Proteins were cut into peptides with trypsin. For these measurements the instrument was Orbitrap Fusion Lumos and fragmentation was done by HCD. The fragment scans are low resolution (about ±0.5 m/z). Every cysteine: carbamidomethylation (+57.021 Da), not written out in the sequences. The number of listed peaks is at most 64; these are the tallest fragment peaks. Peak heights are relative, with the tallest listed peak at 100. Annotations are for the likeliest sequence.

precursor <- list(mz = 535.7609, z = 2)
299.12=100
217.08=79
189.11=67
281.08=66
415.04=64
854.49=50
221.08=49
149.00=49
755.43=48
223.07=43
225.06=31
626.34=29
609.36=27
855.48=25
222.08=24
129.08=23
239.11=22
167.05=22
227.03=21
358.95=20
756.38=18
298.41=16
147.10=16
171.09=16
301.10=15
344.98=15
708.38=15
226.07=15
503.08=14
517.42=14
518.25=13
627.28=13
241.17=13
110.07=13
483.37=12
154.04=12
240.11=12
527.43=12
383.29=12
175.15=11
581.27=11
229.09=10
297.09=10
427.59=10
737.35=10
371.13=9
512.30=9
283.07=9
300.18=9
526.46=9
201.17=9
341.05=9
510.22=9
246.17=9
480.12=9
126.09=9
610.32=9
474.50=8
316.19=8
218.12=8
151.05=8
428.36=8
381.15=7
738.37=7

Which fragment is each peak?
110.07: imm H; 129.08: y1-18; 147.10: y1; 189.11: a2; 217.08: b2; 246.17: y2; 316.19: b3; 383.29: y3; 512.30: y4; 626.34: y5; 627.28: y5 iso1; 737.35: y6-18; 755.43: y6; 756.38: y6 iso1; 854.49: y7; 855.48: y7 iso1

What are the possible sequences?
{"SEVENEHVK": 0.99}

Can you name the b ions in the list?
b2 and b3.

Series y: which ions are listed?
y1, y2, y3, y4, y5, y6 and y7.